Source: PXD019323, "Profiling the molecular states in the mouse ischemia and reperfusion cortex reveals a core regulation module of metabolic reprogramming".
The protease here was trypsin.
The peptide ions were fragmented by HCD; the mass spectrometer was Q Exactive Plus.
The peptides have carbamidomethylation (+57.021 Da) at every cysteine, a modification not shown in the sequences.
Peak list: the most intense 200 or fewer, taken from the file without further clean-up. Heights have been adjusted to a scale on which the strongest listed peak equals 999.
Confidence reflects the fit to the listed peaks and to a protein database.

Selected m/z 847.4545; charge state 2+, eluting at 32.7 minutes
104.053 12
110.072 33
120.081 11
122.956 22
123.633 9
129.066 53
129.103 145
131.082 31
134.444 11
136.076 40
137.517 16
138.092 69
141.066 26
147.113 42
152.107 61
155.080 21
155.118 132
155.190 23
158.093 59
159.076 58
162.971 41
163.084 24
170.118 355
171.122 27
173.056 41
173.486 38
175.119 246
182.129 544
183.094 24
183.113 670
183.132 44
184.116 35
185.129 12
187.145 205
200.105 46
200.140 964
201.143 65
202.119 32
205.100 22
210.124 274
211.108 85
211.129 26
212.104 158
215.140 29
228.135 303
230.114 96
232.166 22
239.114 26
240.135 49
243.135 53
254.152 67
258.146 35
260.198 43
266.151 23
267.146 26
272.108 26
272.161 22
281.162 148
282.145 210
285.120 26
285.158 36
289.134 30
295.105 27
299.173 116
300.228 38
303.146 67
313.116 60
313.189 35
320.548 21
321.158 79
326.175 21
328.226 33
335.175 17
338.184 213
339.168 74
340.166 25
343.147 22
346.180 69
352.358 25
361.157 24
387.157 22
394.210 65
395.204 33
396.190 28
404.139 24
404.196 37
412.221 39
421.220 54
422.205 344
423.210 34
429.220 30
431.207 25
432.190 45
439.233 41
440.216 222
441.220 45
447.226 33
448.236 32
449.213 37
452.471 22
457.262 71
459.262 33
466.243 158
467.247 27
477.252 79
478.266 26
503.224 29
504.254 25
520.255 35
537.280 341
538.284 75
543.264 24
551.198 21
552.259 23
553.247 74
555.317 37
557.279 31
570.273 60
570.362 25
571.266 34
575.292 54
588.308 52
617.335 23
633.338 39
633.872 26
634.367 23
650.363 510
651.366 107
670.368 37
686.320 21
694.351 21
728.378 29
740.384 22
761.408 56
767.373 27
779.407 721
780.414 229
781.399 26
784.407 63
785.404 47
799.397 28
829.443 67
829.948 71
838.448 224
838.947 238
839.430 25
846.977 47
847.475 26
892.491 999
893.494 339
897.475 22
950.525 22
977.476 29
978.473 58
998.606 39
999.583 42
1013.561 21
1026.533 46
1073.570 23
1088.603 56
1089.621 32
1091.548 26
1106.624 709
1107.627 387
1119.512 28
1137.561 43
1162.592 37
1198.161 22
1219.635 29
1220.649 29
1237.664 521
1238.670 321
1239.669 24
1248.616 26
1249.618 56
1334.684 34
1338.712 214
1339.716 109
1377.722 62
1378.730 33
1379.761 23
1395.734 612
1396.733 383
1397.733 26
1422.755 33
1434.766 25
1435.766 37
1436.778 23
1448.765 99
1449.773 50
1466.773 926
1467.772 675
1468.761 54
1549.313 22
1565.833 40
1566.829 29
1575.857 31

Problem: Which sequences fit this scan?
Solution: QVAGTMK(+86.04)LELAQYR (prob. 90%)

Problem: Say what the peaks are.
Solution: 175.119 (y1), 338.184 (y2), 466.243 (y3), 537.280 (y4), 650.363 (y5), 779.407 (y6), 892.491 (y7), 1106.624 (y8), 1237.664 (y9), 1338.712 (y10), 1395.734 (y11), 1466.773 (y12), 1565.833 (y13), 228.135 (b2), 299.173 (b3), 158.093 (y1-17), 321.158 (y2-17), 449.213 (y3-17), 520.255 (y4-17), 633.338 (y5-17), 1088.603 (y8-18), 1220.649 (y9-17), 1377.722 (y11-18), 1448.765 (y12-18), 210.124 (b2-18), 211.108 (b2-17), 281.162 (b3-18), 282.145 (b3-17), 339.168 (b4-17), 439.233 (b5-18), 440.216 (b5-17), 570.273 (b6-18), 784.407 (b7-18), 1026.533 (b9-18), 200.140 (a2), 838.448 (parent-18^2+), 129.066 (int(AG)), 131.082 (int(GT-28)), 141.066 (int(GT-18)), 159.076 (int(GT)), 185.129 (int(LA)), 200.105 (int(AQ)), 212.104 (int(AGT-18)), 215.140 (int(LE-28)), 230.114 (int(AGT)), 243.135 (int(LE)), 300.228 (int(K(+86.04)L-28)), 313.189 (int(LAQ)), 328.226 (int(K(+86.04)L)), 346.180 (int(MK(+86.04))), 361.157 (int(AGTM)), 429.220 (int(TMK(+86.04)-18)), 447.226 (int(TMK(+86.04))), 459.262 (int(MK(+86.04)L)), 504.254 (int(GTMK(+86.04))), 588.308 (int(MK(+86.04)LE)), 104.053 (M immonium), 136.076 (Y immonium), 201.143 (a2 M+1), 211.129 (b2-18 M+1), 441.220 (b5-17 M+1), 467.247 (y3 M+1), 538.284 (y4 M+1), 651.366 (y5 M+1), 780.414 (y6 M+1), 785.404 (b7-18 M+1), 838.947 (parent-18^2+ M+1), 893.494 (y7 M+1), 1107.627 (y8 M+1), 1238.670 (y9 M+1), 1239.669 (y9 M+2), 1339.716 (y10 M+1), 1378.730 (y11-18 M+1), 1396.733 (y11 M+1), 1397.733 (y11 M+2), 1449.773 (y12-18 M+1), 1467.772 (y12 M+1), 1566.829 (y13 M+1)

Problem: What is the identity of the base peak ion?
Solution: The ion y7 gives the peak at m/z 892.491; it corresponds to the last 7 residues (LELAQYR), charge 1+.

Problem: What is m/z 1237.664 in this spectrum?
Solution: m/z 1237.664 = y9; the last 9 residues (MKLELAQYR), charge 1+.

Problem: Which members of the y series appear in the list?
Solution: y1, y2, y3, y4, y5, y6, y7, y8, y9, y10, y11, y12 and y13.

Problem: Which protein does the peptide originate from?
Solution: ATP synthase F(1) complex subunit alpha, mitochondrial (Atp5f1a, Q03265), residues 428 to 441.